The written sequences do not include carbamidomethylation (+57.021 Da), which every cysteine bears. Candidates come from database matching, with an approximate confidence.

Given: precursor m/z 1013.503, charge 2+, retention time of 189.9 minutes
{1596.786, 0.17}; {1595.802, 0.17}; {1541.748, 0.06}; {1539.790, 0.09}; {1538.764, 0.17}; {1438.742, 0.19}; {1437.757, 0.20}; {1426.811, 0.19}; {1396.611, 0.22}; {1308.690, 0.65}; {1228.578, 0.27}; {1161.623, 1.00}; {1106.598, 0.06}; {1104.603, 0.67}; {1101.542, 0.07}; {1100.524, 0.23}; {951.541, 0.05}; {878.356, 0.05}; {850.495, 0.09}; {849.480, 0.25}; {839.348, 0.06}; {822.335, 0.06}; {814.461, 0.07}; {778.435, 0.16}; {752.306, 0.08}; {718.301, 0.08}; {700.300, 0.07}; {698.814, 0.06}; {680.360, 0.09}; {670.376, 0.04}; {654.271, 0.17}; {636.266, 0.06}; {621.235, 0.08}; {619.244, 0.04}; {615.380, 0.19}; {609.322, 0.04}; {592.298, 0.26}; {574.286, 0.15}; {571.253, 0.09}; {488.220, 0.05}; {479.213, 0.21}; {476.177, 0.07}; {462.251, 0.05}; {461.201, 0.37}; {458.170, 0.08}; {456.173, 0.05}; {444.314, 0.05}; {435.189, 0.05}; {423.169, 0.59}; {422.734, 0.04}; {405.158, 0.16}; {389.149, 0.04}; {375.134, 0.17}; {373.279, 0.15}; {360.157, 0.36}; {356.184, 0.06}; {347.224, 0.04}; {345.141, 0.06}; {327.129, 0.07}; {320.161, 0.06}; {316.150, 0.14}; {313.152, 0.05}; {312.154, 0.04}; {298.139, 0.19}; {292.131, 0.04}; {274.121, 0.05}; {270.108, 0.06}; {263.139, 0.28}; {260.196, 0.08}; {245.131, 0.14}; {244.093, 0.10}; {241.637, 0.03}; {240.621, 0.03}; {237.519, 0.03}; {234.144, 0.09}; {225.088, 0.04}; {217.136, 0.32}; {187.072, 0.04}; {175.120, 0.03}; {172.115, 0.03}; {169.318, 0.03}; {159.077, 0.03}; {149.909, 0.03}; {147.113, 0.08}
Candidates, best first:
1. MIDAGTEFGPGTAYGNALIK - very high, 99%
Modifications: none; Molecular formula: C90H140N22O29S; Matched intensity: 43%; Cleavages seen: 14 of 19; Protein match: Endophilin-B1 (SH3GLB1, Q9Y371); Observed mass: 2024.991 Da
Peak labels: 147.113 is y1, 159.077 is int(GT), 187.072 is int(DA), 217.136 is a2, 244.093 is int(DAG), 245.131 is b2, 260.196 is y2, 292.131 is int(AYG), 313.152 is int(GPGT), 345.141 is int(DAGT), 360.157 is b3, 373.279 is y3, 435.189 is int(GTEF), 444.314 is y4, 488.220 is b5, 571.253 is b6-H2O, 615.380 is y6, 700.300 is b7-H2O, 718.301 is b7, 778.435 is y7, 849.480 is y8, 1104.603 is y11, 1161.623 is y12, 1308.690 is y13, 1595.802 is y16

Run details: Sample from Homo sapiens. Sample conditions: material: peripheral blood mononuclear cell nuclear extract; treatment: none (nuclear proteome); extract: nuclear extract, FASP digest; method: label-free, SAX fractionation; fraction: SAX pH 6. Fragment ions were generated by HCD.